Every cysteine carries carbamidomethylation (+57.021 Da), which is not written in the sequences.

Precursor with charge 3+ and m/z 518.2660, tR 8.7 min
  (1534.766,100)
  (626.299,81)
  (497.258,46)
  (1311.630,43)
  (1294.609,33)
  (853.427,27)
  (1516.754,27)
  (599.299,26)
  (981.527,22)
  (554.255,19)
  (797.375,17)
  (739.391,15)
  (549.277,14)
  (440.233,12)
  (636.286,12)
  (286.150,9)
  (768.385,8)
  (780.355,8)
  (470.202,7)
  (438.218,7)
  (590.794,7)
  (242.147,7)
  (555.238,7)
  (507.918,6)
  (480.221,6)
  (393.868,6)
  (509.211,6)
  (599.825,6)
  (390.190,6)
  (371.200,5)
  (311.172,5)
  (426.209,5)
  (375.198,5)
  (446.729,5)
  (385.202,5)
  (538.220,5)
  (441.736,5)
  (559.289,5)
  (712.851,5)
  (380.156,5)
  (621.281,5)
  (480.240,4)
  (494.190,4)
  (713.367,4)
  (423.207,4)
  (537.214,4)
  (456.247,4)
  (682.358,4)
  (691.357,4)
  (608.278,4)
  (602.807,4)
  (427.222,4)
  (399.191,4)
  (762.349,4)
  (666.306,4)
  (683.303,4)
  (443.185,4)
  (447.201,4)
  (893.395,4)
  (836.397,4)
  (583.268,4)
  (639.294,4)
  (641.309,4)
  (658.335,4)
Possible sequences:
1. QINTDKNIEGHQR 0.99
Mods: none
Calculated mass: 1551.7754 Da
Precursor error: +0.5 ppm
Cleavages seen: 8 of 12
Observed mass: 1551.776 Da
Termini: one end was not made by the enzyme
Fragment annotation:
440.23,y3
497.26,y4
626.30,y5
739.39,y6
853.43,y7
427.22,y7^2+
981.53,y8
599.30,y10^2+
1311.63,y11
242.15,b2
286.15,y2-NH3
423.21,y3-NH3
480.24,y4-NH3
608.28,y5-H2O
836.40,y7-NH3
590.79,y10-NH3^2+
1294.61,y11-NH3
554.26,b5-H2O
555.24,b5-NH3
682.36,b6-H2O
797.38,b7-NH3
399.19,b7-NH3^2+

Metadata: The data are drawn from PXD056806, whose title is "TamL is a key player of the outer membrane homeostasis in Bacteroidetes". Species: Flavobacterium johnsoniae. Sample details: medium: CYE medium. The protease here was trypsin. The experiment used timsTOF Pro as its mass spectrometer.